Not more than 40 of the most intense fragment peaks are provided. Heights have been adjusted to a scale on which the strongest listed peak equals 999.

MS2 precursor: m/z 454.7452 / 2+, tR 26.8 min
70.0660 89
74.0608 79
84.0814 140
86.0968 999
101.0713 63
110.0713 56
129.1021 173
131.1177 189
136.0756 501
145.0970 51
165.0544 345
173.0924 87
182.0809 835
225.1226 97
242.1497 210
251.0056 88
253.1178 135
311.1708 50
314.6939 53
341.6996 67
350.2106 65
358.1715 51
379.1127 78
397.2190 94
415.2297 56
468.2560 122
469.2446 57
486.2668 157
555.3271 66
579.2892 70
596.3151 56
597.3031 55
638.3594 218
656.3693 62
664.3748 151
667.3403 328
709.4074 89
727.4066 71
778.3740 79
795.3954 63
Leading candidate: LQKGQTAY
Posterior probability: 99%
Modified residues: none
Elemental formula: C40H65N11O13
Intensity explained: 67%
Bonds covered: 5 of 7
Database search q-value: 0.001
Neutral mass: 907.476 Da
Order not fixed by the main ion series: K3-Q5
Fragment ions: 74.06 (imm(T)), 84.08 (imm(K-NH3)), 86.10 (imm(L/I)), 101.07 (imm(Q)), 136.08 (imm(Y)), 145.10 (internal TA-CO), 173.09 (internal TA), 182.08 (y1), 225.12 (b2-NH3), 242.15 (b2), 253.12 (y2), 358.17 (internal GQTA), 415.23 (internal KGQT), 555.33 (b5), 638.36 (b6-H2O), 656.37 (b6), 667.34 (y6), 727.41 (b7), 778.37 (y7-NH3), 795.40 (y7)

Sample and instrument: The biological material was derived from Homo sapiens. Measurement was carried out with no protease digestion. Mass spectrometer: orbitrap.